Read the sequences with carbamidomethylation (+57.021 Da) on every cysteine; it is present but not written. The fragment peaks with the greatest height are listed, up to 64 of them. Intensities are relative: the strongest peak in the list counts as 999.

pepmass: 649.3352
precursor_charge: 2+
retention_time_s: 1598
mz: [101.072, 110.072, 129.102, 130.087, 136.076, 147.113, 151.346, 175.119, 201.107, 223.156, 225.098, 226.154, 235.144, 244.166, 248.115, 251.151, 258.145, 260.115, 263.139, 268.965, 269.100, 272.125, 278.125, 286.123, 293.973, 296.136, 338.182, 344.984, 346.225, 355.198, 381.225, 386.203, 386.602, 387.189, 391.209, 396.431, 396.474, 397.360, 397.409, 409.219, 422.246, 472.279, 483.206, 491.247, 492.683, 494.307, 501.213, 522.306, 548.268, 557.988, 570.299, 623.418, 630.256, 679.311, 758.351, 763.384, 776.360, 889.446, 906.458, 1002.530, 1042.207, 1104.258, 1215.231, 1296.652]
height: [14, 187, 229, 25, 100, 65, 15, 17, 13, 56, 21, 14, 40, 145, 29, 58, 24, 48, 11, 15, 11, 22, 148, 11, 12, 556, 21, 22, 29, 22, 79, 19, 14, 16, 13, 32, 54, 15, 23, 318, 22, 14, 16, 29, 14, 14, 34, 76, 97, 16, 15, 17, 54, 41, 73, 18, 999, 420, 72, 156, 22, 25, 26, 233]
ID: ASHIIPMGSQEK, probability 99%
Modified residues: none | Formula: C55H92N16O18S | Precursor mass error: +4.8 ppm | Cleavages seen: 8 of 11 | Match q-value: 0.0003 | Source protein: DNA ligase (ligA, A0A0B7GSA1) | Protein positions: 64-75 | Neutral mass: 1296.656 Da | Order not fixed by the main ion series: A1-S2, S9-E11
Interpreted peaks:
* 101.07 = imm. Q
* 110.07 = imm. H
* 129.10 = y1-H2O
* 130.09 = y1-NH3
* 147.11 = y1
* 223.16 = internal HI-CO
* 225.10 = internal SH
* 251.15 = internal HI
* 258.15 = y2-H2O
* 278.13 = b3-H2O
* 286.12 = internal PMG
* 296.14 = b3
* 338.18 = internal SHI
* 381.23 = a4
* 386.20 = y3-H2O
* 387.19 = y3-NH3
* 391.21 = b4-H2O
* 409.22 = b4
* 491.25 = y4
* 494.31 = a5
* 501.21 = internal PMGSQ
* 522.31 = b5
* 548.27 = y5
* 570.30 = y10²⁺
* 630.26 = internal PMGSQE
* 679.31 = y6
* 758.35 = y7-H2O
* 776.36 = y7
* 889.45 = y8
* 1002.53 = y9

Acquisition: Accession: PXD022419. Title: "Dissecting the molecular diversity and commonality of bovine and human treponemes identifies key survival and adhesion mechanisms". The sample: organism: Treponema phagedenis; material: cell pellet. The digestion used trypsin. Data acquired on Q Exactive.